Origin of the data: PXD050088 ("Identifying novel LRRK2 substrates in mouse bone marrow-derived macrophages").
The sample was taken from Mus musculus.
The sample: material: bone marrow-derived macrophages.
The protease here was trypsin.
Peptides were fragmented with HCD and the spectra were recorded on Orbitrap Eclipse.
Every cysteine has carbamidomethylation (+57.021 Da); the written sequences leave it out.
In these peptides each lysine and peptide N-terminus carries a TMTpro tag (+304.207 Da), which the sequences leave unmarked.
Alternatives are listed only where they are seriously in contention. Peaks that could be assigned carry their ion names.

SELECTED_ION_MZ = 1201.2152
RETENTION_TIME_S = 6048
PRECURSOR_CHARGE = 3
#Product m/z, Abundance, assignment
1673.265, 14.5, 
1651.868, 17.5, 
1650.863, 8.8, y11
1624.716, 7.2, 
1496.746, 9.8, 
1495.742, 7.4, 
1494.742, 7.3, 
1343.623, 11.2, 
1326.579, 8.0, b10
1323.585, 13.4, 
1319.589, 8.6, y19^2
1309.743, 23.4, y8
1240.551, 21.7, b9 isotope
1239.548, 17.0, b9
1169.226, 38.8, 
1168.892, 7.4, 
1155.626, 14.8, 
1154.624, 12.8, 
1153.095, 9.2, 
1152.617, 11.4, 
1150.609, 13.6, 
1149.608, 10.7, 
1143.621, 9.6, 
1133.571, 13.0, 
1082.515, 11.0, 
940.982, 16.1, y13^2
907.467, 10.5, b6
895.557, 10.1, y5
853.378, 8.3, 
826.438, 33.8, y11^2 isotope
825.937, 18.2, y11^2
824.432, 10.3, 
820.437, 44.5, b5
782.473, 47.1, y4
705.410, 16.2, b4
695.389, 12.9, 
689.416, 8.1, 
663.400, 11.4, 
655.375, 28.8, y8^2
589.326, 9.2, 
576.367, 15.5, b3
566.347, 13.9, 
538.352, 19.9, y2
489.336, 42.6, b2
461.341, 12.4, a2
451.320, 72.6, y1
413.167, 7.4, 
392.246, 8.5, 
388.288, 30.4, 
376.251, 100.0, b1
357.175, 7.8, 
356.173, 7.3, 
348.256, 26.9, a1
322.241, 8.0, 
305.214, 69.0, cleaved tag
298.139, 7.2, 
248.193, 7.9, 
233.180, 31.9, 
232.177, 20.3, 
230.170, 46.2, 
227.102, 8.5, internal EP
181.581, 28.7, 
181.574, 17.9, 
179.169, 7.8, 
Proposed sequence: AISEDSGCDSVT[Phospho]DTEPEDERELPFSK
Match confidence: 0.80
Not ruled out: AISEDSGCDS[Phospho]VTDTEPEDERELPFSK, 0.10; AISEDSGCDSVTDT[Phospho]EPEDERELPFSK, 0.05
Source protein: Phosphoinositide 3-kinase adapter protein 1 (Pik3ap1, Q9EQ32)
Taxon: Mus musculus